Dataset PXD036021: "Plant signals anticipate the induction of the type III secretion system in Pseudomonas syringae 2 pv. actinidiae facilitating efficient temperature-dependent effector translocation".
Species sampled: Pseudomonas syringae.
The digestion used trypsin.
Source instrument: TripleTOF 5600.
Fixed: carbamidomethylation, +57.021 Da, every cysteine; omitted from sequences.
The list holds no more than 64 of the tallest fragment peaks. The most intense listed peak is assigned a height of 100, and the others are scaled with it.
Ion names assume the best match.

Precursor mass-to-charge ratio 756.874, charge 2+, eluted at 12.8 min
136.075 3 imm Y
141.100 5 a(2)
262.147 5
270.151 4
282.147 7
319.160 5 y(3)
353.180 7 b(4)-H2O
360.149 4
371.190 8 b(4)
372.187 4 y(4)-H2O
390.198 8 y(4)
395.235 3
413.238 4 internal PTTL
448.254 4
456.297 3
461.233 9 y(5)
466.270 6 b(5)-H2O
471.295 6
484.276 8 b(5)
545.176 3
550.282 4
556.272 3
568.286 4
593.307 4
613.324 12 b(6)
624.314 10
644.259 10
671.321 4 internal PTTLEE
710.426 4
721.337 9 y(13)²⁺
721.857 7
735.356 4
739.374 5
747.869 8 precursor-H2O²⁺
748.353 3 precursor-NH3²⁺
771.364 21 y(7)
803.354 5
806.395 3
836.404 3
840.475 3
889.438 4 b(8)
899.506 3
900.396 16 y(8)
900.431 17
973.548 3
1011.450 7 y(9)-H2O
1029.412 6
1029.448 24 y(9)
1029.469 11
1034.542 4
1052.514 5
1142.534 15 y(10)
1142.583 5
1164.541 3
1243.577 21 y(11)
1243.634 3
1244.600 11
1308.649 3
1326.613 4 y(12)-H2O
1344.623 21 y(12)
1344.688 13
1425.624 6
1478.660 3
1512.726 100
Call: APTTLEEFYAAGDK (good)
Modified residues: none
Molecular formula: C68H101N15O24
Calculated monoisotopic mass: 1511.7144 Da
Matched intensity: 44%
Bond coverage: 11 of 13
Measured neutral mass: 1511.733 Da
Stretches of unproven order: G12-K14